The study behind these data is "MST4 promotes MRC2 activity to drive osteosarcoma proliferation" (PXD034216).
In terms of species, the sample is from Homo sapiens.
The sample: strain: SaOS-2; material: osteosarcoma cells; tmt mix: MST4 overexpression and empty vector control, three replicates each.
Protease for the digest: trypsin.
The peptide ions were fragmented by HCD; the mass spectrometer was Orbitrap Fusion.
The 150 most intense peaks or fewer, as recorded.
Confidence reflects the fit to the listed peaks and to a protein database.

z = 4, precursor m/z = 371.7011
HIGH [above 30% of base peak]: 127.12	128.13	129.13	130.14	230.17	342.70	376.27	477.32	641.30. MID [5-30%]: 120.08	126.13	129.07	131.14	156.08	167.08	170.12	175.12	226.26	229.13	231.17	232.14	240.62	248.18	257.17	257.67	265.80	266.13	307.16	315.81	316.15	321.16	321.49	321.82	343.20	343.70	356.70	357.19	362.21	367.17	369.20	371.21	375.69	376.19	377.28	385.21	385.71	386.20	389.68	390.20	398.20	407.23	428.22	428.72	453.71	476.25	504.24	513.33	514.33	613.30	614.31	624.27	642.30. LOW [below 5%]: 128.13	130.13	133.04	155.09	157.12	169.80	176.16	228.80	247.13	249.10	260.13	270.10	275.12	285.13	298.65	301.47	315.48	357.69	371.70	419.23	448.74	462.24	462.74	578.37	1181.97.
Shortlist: {"(+229.16)-C(+57.02)NHHQTTK(+229.16)": "99%"}
Modifications: a TMT 6/10/11-plex tag on the N-terminus, carbamidomethylation on C1 and a TMT 6/10/11-plex tag on K8
Elemental formula: C56[13C]8H104N18[15N]2O18S
Mass error: -1.0 ppm
Cleavages seen: 7 of 7
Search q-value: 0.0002
Protein: Transmembrane protein 201 (TMEM201, Q5SNT2)
Taxon: Homo sapiens
Residues the ladder does not order: none
Annotation:
126.13: reporter
127.12: reporter
128.13: reporter
128.13: reporter
129.13: reporter
130.13: reporter
130.14: reporter
131.14: reporter
133.04: imm C(cam)
230.17: tag ion
231.17: tag ion 13C
260.13: b4+++
321.16: b3++
362.21: a1
371.70: parent++++
376.27: y1
377.28: y1 13C
389.68: b4++
390.20: b1
453.71: b5++
476.25: a2
477.32: y2
504.24: b2
578.37: y3
613.30: a3
614.31: a3 13C
624.27: b3-NH3
641.30: b3
642.30: b3 13C